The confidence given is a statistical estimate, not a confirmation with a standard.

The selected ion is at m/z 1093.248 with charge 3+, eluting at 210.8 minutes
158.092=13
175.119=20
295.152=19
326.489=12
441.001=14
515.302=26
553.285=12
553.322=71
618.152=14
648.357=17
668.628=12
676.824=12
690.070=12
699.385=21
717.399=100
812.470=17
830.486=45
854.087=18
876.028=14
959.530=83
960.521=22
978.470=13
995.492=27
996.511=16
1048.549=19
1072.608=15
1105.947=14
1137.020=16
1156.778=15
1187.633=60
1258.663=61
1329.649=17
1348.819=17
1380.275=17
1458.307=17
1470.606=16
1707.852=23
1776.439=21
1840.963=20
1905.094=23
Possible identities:
1) [TMT6plex]-GDITTLEIDAIVNAANESLLGGGGVDGAIHR | probable, 90%
Elemental formula: C137[13C]4H234N39[15N]O49
Bonds covered: 11 of 30
Protein: TATA box-binding protein-associated factor RNA polymerase I subunit A (MGAL_10B002112, A0A8B6FTV0)
Position in protein: 32-62
Species: Mytilus galloprovincialis
Labelled peaks: 158.09 y1-17, 175.12 y1, 295.15 y2-17, 515.30 b3, 553.32 y5, 699.39 b5-18, 717.40 b5, 812.47 b6-18, 830.49 b6, 959.53 b7, 978.47 y11-17, 995.49 y11, 1072.61 b8, 1187.63 b9, 1258.66 b10, 1840.96 b16

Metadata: Sample species: Mytilus galloprovincialis. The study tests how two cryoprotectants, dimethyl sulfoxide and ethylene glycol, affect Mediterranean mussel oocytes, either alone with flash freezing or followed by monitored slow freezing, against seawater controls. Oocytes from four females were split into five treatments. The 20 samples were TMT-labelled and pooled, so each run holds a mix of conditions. Recorded for this sample: material: oocytes; multiplexed conditions: seawater control, DMSO 1.5 M, ethylene glycol 1.5 M, each cryoprotectant with flash freezing or monitored slow freezing; fraction: 5. Protease: trypsin. Instrument: LTQ Orbitrap Elite.